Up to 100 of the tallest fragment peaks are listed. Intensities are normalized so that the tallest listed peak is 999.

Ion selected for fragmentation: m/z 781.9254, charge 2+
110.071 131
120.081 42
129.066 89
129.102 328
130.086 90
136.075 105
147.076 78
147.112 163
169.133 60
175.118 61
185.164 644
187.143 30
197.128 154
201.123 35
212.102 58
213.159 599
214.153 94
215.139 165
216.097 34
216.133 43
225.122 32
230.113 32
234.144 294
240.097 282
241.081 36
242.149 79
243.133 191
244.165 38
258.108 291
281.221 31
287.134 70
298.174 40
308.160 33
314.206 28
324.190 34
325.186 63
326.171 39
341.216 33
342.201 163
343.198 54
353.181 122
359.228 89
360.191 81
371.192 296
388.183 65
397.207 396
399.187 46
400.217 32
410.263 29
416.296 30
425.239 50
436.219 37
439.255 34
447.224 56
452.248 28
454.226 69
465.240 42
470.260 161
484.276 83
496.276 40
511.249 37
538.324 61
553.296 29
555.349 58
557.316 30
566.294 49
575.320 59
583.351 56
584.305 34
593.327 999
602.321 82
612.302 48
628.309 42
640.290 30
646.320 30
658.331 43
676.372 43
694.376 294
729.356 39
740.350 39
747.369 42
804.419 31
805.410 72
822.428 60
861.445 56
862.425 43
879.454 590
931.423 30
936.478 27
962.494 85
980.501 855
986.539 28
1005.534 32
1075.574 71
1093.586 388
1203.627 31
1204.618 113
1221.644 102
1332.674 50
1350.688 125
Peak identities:
147.112 → y1 +K
234.144 → y2 +S
397.207 → y3 +Y
496.276 → y4 +V
593.327 → y5 +P
694.376 → y6 +T
822.428 → y7 +Q
879.454 → y8 +G
980.501 → y9 +T
1093.586 → y10 +L
1221.644 → y11 +Q
1350.688 → y12 +E
213.159 → b2 +VL
342.201 → b3 +E
470.260 → b4 +Q
129.102 → y1-H2O
130.086 → y1-NH3
216.133 → y2-H2O
575.320 → y5-H2O
804.419 → y7-H2O
805.410 → y7-NH3
861.445 → y8-H2O
862.425 → y8-NH3
962.494 → y9-H2O
1075.574 → y10-H2O
1203.627 → y11-H2O
1204.618 → y11-NH3
602.321 → y11-H2O^2
1332.674 → y12-H2O
324.190 → b3-H2O
452.248 → b4-H2O
185.164 → a2
314.206 → a3
169.133 → int. PV-CO
187.143 → int. LT-CO
197.128 → int. PV
212.102 → int. QT-H2O
214.153 → int. QL-CO
215.139 → int. LT
225.122 → int. LE-H2O
230.113 → int. QT
240.097 → int. EQ-H2O
242.149 → int. QL
243.133 → int. LE
258.108 → int. EQ
287.134 → int. TGQ
298.174 → int. TPV
325.186 → int. QLT-H2O
343.198 → int. QLT
353.181 → int. LEQ-H2O
360.191 → int. PVY
371.192 → int. LEQ
388.183 → int. TGQT
400.217 → int. QLTG
447.224 → int. PVYS
484.276 → int. LEQL
136.075 → immonium Y
Matches:
* VLEQLTGQTPVYSK: 0.99
Modified residues: none | Chemical formula: C70H115N17O23 | Monoisotopic mass: 1561.8352 Da | Precursor error: +0.7 ppm | Intensity explained: 83% | Protein's organism: Aedes aegypti | Neutral mass: 1561.836 Da

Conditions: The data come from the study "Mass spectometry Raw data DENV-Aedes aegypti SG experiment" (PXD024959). The study covers Aedes aegypti and Dengue virus. The study looks for Aedes aegypti salivary gland proteins that bind dengue virus particles. Sucrose-purified DENV2 virions were incubated with or without salivary gland extract, re-purified on a sucrose gradient and analysed by LC-MS/MS in three biological replicates. Candidate binders were then tested by RNAi in cells and mosquitoes. enzyme=trypsin.